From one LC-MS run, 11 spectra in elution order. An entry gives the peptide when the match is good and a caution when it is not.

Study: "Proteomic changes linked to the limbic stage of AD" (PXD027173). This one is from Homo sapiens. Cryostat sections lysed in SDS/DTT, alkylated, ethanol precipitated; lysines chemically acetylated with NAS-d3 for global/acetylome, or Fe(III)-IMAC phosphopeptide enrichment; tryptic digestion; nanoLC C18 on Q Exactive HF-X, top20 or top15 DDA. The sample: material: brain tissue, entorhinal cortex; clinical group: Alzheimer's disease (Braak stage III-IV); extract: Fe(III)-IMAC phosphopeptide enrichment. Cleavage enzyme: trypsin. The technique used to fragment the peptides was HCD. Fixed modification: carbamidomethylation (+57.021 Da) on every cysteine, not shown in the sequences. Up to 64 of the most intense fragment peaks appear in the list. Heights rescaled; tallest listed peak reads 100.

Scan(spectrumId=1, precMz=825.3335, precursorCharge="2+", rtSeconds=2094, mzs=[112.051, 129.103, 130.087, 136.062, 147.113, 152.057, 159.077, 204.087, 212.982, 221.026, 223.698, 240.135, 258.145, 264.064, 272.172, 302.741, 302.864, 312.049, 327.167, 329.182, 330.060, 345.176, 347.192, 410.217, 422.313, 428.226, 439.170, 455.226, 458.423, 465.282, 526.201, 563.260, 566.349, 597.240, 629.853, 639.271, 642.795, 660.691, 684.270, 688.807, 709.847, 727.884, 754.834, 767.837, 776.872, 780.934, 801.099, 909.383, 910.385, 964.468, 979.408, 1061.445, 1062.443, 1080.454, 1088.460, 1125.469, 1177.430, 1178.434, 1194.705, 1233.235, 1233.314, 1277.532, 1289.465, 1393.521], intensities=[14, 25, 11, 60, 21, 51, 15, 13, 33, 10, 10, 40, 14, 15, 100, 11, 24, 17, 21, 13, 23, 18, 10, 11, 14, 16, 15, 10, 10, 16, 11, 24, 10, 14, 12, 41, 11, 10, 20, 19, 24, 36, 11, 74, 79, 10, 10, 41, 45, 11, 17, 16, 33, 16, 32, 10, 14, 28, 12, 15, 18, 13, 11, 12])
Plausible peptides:
  ASVSQTS[Phospho]PQSASS[Phospho]PR (65%)
  ASVSQT[Phospho]SPQSASS[Phospho]PR (35%)
The peaks do not settle the modification site.
Ions assigned for the first candidate:
* 272.172 = y2
* 910.385 = y8 13C
* 909.383 = y8
* 240.135 = b3-H2O
* 327.167 = b4-H2O
* 684.270 = y6
* 345.176 = b4
* 428.226 = y4-H3PO4
* 439.170 = y3
* 159.077 = b2
* 597.240 = y5
* 258.145 = b3
* 1177.430 = y10
* 526.201 = y4
* 455.226 = b5-H2O

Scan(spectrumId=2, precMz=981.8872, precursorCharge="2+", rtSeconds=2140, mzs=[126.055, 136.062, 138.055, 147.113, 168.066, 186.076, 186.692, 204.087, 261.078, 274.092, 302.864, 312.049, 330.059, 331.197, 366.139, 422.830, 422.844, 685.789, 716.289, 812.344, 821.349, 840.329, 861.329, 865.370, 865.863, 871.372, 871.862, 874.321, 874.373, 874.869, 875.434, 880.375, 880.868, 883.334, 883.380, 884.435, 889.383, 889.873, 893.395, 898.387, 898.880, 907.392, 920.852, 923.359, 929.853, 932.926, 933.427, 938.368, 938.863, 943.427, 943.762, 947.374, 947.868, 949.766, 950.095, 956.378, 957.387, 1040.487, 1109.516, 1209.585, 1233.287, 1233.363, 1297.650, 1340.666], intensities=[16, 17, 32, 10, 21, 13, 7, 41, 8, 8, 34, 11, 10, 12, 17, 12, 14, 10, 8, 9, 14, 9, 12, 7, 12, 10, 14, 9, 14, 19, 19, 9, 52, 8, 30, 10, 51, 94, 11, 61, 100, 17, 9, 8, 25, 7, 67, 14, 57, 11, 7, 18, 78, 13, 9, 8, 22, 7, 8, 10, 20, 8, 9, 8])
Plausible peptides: no confident match

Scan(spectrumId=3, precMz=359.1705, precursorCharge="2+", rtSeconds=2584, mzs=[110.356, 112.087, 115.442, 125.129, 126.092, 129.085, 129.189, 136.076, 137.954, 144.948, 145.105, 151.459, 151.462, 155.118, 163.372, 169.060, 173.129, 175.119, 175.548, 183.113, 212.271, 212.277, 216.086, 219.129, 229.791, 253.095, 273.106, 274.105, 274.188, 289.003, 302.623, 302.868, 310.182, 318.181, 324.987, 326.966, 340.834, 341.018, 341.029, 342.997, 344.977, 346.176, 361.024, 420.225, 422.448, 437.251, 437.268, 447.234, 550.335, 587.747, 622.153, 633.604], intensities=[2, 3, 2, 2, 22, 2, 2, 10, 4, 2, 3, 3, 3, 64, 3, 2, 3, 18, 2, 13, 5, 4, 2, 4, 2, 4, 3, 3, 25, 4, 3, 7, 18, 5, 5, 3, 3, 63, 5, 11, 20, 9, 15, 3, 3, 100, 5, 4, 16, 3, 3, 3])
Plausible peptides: unidentified

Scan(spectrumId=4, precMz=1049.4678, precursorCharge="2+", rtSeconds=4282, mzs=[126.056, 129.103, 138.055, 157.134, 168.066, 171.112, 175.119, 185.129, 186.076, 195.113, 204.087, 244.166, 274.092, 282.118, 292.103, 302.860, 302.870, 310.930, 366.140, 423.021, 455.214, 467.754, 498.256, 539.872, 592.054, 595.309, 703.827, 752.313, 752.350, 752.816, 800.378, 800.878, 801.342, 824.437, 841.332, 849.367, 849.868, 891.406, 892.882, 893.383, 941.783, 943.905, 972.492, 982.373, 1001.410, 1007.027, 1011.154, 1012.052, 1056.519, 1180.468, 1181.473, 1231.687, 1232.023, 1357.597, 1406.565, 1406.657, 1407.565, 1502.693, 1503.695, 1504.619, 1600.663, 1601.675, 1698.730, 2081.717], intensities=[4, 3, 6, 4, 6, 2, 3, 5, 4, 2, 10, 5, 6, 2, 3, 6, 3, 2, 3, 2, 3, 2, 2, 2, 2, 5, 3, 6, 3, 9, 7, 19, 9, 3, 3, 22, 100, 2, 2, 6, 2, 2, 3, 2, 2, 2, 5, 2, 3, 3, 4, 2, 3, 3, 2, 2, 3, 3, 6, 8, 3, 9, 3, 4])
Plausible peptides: no peptide assigned

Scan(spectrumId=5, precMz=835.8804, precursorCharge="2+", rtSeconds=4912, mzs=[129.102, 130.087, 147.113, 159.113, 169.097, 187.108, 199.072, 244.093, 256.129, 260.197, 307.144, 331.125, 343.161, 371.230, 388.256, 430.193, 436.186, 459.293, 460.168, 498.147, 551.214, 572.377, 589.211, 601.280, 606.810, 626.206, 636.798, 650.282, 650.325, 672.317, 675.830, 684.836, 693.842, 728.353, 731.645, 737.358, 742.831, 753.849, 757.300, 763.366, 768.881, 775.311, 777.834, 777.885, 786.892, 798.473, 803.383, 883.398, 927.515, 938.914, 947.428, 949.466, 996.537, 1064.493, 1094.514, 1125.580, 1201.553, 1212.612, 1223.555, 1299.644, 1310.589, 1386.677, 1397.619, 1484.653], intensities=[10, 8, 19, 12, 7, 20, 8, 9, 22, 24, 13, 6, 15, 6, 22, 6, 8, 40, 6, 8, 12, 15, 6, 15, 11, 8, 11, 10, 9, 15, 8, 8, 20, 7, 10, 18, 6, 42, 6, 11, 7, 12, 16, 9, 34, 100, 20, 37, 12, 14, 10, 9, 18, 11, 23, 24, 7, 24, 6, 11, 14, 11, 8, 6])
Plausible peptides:
  VSSSSES[Phospho]EPELAQLK (99%)
Ions assigned:
* 798.473 = y7
* 459.293 = y4
* 786.892 = p-H3PO4 2+
* 1212.612 = y11-H3PO4
* 260.197 = y2
* 1125.580 = y10-H3PO4
* 1094.514 = y9
* 388.256 = y3
* 256.129 = b3-H2O
* 693.842 = y13-H3PO4 2+
* 187.108 = b2
* 147.113 = y1
* 737.358 = y14-H3PO4 2+
* 996.537 = y9-H3PO4
* 777.834 = y14-NH3 2+
* 343.161 = b4-H2O
* 572.377 = y5
* 1310.589 = y11
* 775.311 = b8-H3PO4
* 159.113 = a2
* 927.515 = y8
* 606.810 = y11-H3PO4 2+
* 1299.644 = y12-H3PO4
* 1386.677 = y13-H3PO4
* 129.102 = y1-H2O
* 650.325 = y12-H3PO4 2+
* 130.087 = y1-NH3
* 1397.619 = y12
* 169.097 = b2-H2O
* 371.230 = y3-NH3
* 1484.653 = y13
* 742.831 = y13 2+
* 430.193 = b5-H2O
* 1223.555 = y10

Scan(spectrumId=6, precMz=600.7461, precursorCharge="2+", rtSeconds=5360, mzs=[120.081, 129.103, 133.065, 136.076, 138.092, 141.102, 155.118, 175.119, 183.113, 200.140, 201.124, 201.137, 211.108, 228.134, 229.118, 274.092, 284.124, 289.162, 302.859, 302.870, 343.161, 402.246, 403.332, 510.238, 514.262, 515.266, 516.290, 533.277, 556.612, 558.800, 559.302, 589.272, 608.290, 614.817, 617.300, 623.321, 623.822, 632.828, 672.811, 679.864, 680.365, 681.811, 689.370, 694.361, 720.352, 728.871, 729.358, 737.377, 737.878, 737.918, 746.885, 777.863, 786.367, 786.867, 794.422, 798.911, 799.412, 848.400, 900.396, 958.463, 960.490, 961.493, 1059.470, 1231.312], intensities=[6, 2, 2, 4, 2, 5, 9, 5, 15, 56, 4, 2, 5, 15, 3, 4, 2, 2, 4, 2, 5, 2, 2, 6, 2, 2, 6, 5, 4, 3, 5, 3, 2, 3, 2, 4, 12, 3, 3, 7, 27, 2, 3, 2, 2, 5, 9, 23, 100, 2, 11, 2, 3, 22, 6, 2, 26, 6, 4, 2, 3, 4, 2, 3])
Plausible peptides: not identified

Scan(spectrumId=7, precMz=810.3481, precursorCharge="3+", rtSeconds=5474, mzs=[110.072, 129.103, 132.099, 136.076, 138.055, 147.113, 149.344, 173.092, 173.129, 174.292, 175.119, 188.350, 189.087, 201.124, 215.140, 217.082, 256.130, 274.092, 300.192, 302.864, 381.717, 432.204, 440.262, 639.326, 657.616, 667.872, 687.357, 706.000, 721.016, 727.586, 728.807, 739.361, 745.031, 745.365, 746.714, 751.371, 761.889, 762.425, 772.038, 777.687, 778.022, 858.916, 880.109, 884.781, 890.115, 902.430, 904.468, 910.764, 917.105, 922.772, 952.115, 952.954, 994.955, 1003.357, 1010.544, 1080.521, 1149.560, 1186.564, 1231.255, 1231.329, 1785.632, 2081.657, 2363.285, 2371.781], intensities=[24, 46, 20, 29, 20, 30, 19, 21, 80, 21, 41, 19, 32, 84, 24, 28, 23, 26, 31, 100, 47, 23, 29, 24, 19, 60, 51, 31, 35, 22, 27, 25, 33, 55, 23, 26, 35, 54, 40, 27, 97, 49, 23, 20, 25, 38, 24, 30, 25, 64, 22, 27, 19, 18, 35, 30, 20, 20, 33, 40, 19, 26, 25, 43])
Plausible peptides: no confident match

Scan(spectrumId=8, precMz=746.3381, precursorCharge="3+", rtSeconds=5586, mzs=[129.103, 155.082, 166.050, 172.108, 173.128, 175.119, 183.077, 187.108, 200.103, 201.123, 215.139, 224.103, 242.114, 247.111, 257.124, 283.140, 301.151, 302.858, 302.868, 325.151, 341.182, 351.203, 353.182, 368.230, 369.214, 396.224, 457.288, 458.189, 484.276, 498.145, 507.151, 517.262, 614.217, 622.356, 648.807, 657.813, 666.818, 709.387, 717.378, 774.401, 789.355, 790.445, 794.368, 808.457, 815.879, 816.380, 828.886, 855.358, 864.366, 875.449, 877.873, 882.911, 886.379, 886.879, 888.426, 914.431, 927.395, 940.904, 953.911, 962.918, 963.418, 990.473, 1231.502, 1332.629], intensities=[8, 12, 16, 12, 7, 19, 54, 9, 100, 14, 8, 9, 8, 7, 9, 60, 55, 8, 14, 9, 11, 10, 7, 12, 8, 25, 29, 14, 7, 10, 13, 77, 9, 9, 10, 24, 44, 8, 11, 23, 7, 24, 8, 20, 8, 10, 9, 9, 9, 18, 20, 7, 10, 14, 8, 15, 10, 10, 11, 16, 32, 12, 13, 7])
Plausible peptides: no reliable match

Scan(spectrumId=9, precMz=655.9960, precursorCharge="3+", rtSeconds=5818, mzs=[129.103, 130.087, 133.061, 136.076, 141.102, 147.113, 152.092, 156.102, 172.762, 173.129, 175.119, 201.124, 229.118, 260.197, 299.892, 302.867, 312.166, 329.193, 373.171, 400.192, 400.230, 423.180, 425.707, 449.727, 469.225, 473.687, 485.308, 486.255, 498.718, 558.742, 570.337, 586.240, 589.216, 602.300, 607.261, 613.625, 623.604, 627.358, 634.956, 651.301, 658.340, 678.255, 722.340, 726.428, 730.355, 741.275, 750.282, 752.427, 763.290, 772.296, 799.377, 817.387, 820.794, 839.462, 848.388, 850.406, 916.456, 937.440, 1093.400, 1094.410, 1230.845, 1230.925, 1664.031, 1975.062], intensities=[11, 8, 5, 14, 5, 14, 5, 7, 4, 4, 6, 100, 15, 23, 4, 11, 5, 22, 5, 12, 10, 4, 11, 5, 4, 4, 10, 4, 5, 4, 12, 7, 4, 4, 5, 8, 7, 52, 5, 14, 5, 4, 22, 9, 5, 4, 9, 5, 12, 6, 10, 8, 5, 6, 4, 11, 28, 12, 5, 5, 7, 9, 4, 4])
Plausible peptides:
  M[Oxidation]ERPSISVISPTS[Phospho]PGALK (80%)
  M[Oxidation]ERPSISVISPT[Phospho]SPGALK (10%)
The peaks do not settle the modification site.
Ions assigned for the first candidate:
* 916.456 = b8
* 260.197 = y2
* 147.113 = y1
* 400.192 = b7-H2O 2+
* 937.440 = y9
* 129.103 = y1-H2O
* 850.406 = y8
* 425.707 = y8 2+
* 799.377 = b7-H2O
* 485.308 = y5
* 817.387 = b7
* 130.087 = y1-NH3
* 839.462 = y9-H3PO4
* 752.427 = y8-H3PO4
* 730.355 = b6
* 449.727 = b8-H2O 2+
* 469.225 = y9 2+

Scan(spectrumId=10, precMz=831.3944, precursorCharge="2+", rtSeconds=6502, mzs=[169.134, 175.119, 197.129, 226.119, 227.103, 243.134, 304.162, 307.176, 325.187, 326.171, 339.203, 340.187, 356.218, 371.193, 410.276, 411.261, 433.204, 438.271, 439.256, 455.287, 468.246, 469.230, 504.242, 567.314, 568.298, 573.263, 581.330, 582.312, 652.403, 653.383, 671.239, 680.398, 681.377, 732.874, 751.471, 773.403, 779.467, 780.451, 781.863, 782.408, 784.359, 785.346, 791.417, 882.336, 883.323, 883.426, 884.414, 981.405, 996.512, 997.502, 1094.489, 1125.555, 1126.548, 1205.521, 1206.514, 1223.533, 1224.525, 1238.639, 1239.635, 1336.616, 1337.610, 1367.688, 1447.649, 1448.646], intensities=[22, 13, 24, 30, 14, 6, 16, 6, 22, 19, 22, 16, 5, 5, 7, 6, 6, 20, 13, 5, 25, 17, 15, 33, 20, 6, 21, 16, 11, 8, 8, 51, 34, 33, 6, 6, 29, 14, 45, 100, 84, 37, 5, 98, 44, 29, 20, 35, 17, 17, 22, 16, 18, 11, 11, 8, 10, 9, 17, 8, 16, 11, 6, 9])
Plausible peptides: unidentified

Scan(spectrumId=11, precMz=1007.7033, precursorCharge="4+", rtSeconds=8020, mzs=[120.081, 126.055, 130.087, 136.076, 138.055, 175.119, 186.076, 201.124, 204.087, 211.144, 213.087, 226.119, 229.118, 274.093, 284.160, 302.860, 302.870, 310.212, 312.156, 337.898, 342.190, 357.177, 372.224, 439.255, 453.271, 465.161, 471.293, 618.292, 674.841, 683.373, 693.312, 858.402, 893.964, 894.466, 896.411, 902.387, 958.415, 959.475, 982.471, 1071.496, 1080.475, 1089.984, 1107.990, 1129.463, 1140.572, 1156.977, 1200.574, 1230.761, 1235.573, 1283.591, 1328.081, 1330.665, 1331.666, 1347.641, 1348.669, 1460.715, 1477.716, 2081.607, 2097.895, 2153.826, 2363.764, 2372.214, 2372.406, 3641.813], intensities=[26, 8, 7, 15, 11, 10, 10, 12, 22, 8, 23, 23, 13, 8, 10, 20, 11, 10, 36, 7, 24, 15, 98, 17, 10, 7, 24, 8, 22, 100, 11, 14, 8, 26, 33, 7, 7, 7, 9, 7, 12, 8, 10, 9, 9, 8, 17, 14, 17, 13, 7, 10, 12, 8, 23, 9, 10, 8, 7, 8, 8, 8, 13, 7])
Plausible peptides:
  VEQPVPDHSELVEDSS[Phospho]PDSEPVDLFSDDSIPDVPQK (60%)
  VEQPVPDHSELVEDS[Phospho]SPDSEPVDLFSDDSIPDVPQK (15%)
  VEQPVPDHSELVEDSSPDS[Phospho]EPVDLFSDDSIPDVPQK (15%)
The peaks do not settle the modification site.
Ions assigned for the first candidate:
* 683.373 = y6
* 372.224 = y3
* 312.156 = int(VPD)
* 120.081 = imm. F
* 342.190 = y6 2+
* 471.293 = y4
* 1200.574 = y11
* 357.177 = b3
* 229.118 = b2
* 201.124 = a2
* 1331.666 = b12 13C
* 1330.665 = b12
* 1460.715 = y13
* 1347.641 = y12
* 465.161 = int(FSDD)
* 130.087 = y1-NH3